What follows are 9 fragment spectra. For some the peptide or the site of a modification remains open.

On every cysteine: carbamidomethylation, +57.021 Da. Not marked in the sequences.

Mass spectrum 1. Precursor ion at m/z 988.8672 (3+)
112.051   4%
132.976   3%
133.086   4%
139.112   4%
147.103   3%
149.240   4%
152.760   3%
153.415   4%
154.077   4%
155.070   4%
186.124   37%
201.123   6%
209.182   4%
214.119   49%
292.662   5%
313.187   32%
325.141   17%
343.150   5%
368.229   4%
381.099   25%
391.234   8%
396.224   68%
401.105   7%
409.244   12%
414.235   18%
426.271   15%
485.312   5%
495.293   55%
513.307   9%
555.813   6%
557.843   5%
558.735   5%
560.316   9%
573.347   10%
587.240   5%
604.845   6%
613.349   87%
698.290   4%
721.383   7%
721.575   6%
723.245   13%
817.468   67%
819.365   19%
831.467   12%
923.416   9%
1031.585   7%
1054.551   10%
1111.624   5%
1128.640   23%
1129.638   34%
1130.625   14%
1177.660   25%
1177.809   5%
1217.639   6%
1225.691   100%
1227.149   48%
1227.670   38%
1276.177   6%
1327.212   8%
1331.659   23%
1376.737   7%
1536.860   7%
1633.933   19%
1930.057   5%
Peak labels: no ion series assigned
Shortlist: none found
Observed mass: 2963.580 Da

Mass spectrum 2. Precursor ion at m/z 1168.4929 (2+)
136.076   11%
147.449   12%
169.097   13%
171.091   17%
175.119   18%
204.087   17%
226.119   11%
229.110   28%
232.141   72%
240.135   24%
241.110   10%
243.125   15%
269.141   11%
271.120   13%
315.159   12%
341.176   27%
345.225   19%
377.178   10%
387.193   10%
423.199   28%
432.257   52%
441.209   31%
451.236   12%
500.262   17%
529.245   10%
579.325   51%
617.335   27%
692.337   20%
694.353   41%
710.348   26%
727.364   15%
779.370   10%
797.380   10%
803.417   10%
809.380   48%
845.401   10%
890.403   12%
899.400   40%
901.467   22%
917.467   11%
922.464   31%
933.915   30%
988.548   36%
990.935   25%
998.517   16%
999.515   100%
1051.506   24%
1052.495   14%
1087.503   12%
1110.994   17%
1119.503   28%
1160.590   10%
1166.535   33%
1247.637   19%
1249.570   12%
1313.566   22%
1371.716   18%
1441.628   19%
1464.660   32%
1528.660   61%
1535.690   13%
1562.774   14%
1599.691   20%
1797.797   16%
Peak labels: 175.119 [y1+], 232.141 [y2+], 345.225 [y3+], 432.257 [y4+], 579.325 [y5+], 694.353 [y6+], 809.380 [y7+], 922.464 [y8+], 1051.506 [y9+], 1166.535 [y10+], 1313.566 [y11+], 1441.628 [y12+], 1528.660 [y13+], 1599.691 [y14+], 1797.797 [y16+], 899.400 [y16++], 1249.570 [y11-CH4SO+], 1464.660 [y13-CH4SO+], 1535.690 [y14-CH4SO+], 890.403 [y16-H2O++], 933.915 [y17-H3PO4++], 990.935 [y18-H3PO4++], 240.135 [b3-H2O+], 441.209 [b5-H3PO4+], 710.348 [b8-H3PO4+], 797.380 [b9-H3PO4+], 1119.503 [precursor-H3PO4++], 1052.495 [y9+ iso1]
Shortlist: {"ASVNS[Phospho]PTASQM[Oxidation]DELDDFSIGR": 0.98}
PTMs: phosphorylation on S5 and oxidation on M11; Observed mass: 2334.971 Da

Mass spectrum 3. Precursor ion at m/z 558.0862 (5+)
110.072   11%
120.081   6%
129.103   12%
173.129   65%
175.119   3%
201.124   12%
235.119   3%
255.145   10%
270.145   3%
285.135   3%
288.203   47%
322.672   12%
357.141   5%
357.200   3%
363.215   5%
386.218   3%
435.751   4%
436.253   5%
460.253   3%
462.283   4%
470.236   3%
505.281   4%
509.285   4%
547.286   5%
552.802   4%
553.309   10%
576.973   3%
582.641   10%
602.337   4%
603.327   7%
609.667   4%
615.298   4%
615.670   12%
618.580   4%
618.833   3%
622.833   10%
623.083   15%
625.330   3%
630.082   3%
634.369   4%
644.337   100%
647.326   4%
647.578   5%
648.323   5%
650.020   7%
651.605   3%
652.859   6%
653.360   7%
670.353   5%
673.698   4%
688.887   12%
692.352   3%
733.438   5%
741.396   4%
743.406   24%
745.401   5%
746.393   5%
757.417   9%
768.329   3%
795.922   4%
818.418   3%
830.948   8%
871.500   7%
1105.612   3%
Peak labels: 175.119 [y1+], 288.203 [y2+], 460.253 [y4+], 547.286 [y5+], 644.337 [y6+], 322.672 [y6++], 743.406 [y7+], 871.500 [y8+], 436.253 [y8++], 1105.612 [y10+], 553.309 [y10++], 688.887 [y13++], 757.417 [y14++], 505.281 [y14+++], 830.948 [y15++], 650.020 [y18+++], 673.698 [y19+++], 745.401 [y22+++], 201.124 [b2+], 768.329 [b8+], 270.145 [b3-H3PO4+], 670.353 [b8-H3PO4+], 741.396 [b9-H3PO4+], 173.129 [a2+], 235.119 [PH internal], 285.135 [FH internal], 357.141 [PSGD internal], 363.215 [PHK internal], 462.283 [PHKV internal], 110.072 [immonium H], 120.081 [immonium F]
Shortlist: {"SLS[Phospho]GKGSAATSVFHSALPHKVPSGDLR": 0.55, "SLSGKGS[Phospho]AATSVFHSALPHKVPSGDLR": 0.35, "S[Phospho]LSGKGSAATSVFHSALPHKVPSGDLR": 0.05}
Observed mass: 2785.395 Da

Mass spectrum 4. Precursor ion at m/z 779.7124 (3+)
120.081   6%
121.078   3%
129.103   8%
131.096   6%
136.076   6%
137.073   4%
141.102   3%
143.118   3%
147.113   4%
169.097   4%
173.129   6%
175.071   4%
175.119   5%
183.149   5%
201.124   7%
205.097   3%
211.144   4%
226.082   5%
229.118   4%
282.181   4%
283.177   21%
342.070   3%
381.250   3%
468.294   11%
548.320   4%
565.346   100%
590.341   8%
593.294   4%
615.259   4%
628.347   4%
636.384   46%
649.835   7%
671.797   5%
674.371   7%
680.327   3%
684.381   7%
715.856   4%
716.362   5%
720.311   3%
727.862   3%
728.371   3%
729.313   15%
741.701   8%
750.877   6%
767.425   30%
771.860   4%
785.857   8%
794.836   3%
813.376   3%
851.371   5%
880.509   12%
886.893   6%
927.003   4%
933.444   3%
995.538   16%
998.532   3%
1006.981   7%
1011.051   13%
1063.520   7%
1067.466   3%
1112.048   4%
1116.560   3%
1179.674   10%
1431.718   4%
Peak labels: 175.119 [y1+], 468.294 [y4+], 565.346 [y5+], 283.177 [y5++], 636.384 [y6+], 767.425 [y7+], 880.509 [y8+], 995.538 [y9+], 998.532 [y17++], 175.071 [b2+], 342.070 [b3+], 615.259 [b10++], 671.797 [b11++], 729.313 [b12++], 785.857 [b13++], 851.371 [b14++], 886.893 [b15++], 548.320 [y5-NH3+], 680.327 [b12-H3PO4++], 720.311 [b12-H2O++], 141.102 [AP-CO internal], 169.097 [AP internal], 201.124 [ID-CO internal], 229.118 [ID internal], 120.081 [immonium F]
Shortlist: {"SSS[Phospho]PEKEKFEIDLMAPPPVR": 0.85, "S[Phospho]SSPEKEKFEIDLMAPPPVR": 0.05}
PTMs: phosphorylation on S3; Observed mass: 2336.115 Da

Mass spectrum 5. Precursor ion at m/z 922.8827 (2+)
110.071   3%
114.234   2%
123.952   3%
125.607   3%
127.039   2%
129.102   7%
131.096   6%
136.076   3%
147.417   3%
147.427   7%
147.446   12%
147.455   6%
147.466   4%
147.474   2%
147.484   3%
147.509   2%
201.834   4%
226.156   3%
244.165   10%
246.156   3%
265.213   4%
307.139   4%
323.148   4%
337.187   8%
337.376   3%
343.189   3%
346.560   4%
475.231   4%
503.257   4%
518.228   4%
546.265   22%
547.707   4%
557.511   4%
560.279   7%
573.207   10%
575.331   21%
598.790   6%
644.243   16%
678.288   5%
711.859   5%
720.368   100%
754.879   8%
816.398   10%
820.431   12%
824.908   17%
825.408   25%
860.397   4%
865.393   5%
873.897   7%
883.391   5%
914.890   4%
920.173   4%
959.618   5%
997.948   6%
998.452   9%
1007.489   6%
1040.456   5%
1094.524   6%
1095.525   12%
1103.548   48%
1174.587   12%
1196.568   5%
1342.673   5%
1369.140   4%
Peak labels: no ion series assigned
Shortlist: unidentified
Observed mass: 1843.751 Da

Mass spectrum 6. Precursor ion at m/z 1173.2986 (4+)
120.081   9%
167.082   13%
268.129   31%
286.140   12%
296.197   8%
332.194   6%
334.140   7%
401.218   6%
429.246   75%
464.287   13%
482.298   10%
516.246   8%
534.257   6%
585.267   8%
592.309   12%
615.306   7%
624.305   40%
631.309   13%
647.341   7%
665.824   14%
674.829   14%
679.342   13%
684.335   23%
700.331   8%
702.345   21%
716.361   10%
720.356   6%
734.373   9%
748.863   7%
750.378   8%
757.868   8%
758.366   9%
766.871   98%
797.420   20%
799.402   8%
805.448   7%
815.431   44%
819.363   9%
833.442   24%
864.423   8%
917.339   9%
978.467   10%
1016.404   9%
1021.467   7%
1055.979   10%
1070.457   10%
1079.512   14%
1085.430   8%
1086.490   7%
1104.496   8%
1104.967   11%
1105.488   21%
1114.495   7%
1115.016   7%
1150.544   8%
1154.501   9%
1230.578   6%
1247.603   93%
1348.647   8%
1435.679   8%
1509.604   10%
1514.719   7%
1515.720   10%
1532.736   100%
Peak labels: no ion series assigned
Shortlist: unassigned
Observed mass: 4689.165 Da

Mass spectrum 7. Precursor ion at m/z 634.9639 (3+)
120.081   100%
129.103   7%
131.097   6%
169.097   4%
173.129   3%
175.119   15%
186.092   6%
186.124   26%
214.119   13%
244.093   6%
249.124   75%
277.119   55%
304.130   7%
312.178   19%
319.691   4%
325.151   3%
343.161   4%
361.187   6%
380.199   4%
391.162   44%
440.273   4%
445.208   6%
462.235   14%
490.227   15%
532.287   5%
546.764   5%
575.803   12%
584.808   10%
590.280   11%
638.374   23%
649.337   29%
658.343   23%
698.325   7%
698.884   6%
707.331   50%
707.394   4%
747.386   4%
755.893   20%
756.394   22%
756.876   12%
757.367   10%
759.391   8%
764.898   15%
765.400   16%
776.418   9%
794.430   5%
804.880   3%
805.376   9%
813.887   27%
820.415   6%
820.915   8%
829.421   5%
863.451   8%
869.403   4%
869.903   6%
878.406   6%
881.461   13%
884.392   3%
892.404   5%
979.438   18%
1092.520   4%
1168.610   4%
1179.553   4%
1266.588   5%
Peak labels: 175.119 [y1+], 312.178 [y2+], 440.273 [y3+], 638.374 [y5+], 319.691 [y5++], 805.376 [y6+], 892.404 [y7+], 979.438 [y8+], 1092.520 [y9+], 546.764 [y9++], 1179.553 [y10+], 590.280 [y10++], 1266.588 [y11+], 707.331 [y12++], 813.887 [y14++], 878.406 [y15++], 277.119 [b2+], 391.162 [b3+], 490.227 [b4+], 707.394 [y6-H3PO4+], 794.430 [y7-H3PO4+], 881.461 [y8-H3PO4+], 1168.610 [y11-H3PO4+], 584.808 [y11-H3PO4++], 658.343 [y12-H3PO4++], 698.325 [y12-H2O++], 764.898 [y14-H3PO4++], 804.880 [y14-H2O++], 829.421 [y15-H3PO4++], 869.403 [y15-H2O++], 869.903 [y15-NH3++], 249.124 [a2+], 462.235 [a4+], 186.124 [NV-CO internal], 214.119 [NV internal], 244.093 [EN internal], 325.151 [ENV-H2O internal], 343.161 [ENV internal], 361.187 [NVF internal], 120.081 [immonium F], 765.400 [y14-H3PO4++ iso1]
Shortlist: {"FENVFSSISSS[Phospho]PTKHR": 0.98}
PTMs: phosphorylation on S11; Observed mass: 1901.870 Da

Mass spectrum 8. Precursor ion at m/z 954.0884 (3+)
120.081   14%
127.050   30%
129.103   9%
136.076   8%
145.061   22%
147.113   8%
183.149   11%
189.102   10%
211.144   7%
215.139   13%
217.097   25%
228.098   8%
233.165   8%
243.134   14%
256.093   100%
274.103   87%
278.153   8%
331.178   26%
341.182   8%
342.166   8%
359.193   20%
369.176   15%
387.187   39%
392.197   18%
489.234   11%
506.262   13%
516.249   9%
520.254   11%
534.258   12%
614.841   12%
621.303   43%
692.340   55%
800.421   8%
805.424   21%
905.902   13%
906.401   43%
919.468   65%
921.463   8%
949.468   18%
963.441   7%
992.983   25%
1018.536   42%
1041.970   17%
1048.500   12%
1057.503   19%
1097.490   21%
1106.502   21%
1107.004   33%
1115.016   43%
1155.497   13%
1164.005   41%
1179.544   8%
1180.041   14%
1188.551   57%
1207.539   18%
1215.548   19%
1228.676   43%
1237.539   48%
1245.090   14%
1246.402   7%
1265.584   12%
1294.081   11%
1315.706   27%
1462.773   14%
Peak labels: 147.113 [y1+], 278.153 [y2+], 392.197 [y3+], 520.254 [y4+], 621.303 [y5+], 692.340 [y6+], 805.424 [y7+], 919.468 [y8+], 1018.536 [y9+], 1228.676 [y11+], 614.841 [y11++], 1315.706 [y12+], 1462.773 [y13+], 800.421 [y14++], 1041.970 [y18++], 1106.502 [y19++], 1164.005 [y20++], 1237.539 [y21++], 1294.081 [y22++], 145.061 [b2+], 274.103 [b3+], 387.187 [b4+], 534.258 [b5+], 129.103 [y1-H2O+], 949.468 [y17-H3PO4++], 992.983 [y18-H3PO4++], 1057.503 [y19-H3PO4++], 1097.490 [y19-H2O++], 1115.016 [y20-H3PO4++], 1155.497 [y20-NH3++], 1188.551 [y21-H3PO4++], 1245.090 [y22-H3PO4++], 127.050 [b2-H2O+], 256.093 [b3-H2O+], 369.176 [b4-H2O+], 516.249 [b5-H2O+], 359.193 [a4+], 506.262 [a5+], 183.149 [PI-CO internal], 211.144 [PI internal], 215.139 [EL-CO internal], 243.134 [EL internal], 120.081 [immonium F], 1107.004 [y19++ iso1]
Shortlist: {"GSELFDESNS[Phospho]DHFSPIVNLATQNMK": 0.85, "GSELFDES[Phospho]NSDHFSPIVNLATQNMK": 0.15}
PTMs: phosphorylation on S10; Observed mass: 2859.243 Da

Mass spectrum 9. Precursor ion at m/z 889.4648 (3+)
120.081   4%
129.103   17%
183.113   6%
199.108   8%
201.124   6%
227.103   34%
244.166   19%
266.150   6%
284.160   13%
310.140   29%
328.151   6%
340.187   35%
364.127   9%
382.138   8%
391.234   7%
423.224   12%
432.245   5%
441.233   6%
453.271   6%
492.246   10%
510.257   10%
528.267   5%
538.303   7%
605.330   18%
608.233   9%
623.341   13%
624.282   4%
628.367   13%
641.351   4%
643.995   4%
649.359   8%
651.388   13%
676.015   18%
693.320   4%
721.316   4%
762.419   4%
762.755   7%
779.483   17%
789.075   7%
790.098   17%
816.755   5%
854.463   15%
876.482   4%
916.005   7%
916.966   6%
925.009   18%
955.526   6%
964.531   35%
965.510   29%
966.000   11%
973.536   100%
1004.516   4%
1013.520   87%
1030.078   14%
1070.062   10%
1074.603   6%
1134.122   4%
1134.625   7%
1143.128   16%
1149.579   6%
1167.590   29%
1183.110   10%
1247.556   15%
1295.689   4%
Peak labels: 244.166 [y2+], 432.245 [y4+], 628.367 [y6+], 854.463 [y8+], 1167.590 [y11+], 1295.689 [y12+], 876.482 [y16++], 925.009 [y17++], 973.536 [y18++], 1030.078 [y19++], 1143.128 [y21++], 762.419 [y21+++], 201.124 [b2+], 382.138 [b3+], 608.233 [b5+], 721.316 [b6+], 129.103 [y1-H2O+], 1149.579 [y11-H2O+], 916.005 [y17-H2O++], 964.531 [y18-H2O++], 1134.122 [y21-H2O++], 183.113 [b2-H2O+], 284.160 [b3-H3PO4+], 364.127 [b3-H2O+], 510.257 [b5-H3PO4+], 623.341 [b6-H3PO4+], 693.320 [a6+], 199.108 [TP internal], 227.103 [PE internal], 340.187 [PEL internal], 391.234 [PPPV internal], 423.224 [PEPV internal], 538.303 [PPPVF internal], 651.388 [PPPVFI internal], 120.081 [immonium F], 762.755 [y21+++ iso1], 1134.625 [y21-H2O++ iso1]
Shortlist: {"IST[Phospho]PELPPPVFIKPESPEPVSTPK": 0.75, "IS[Phospho]TPELPPPVFIKPESPEPVSTPK": 0.20, "ISTPELPPPVFIKPES[Phospho]PEPVSTPK": 0.05}
Observed mass: 2665.373 Da

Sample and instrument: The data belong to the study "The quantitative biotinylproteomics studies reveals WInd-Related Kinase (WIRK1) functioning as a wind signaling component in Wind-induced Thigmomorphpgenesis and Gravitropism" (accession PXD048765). Source organism: Arabidopsis thaliana. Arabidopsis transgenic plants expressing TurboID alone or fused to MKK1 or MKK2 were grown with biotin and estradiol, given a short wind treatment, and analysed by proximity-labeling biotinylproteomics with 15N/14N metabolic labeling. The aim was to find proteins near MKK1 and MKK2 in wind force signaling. The instrument was Orbitrap Fusion Lumos.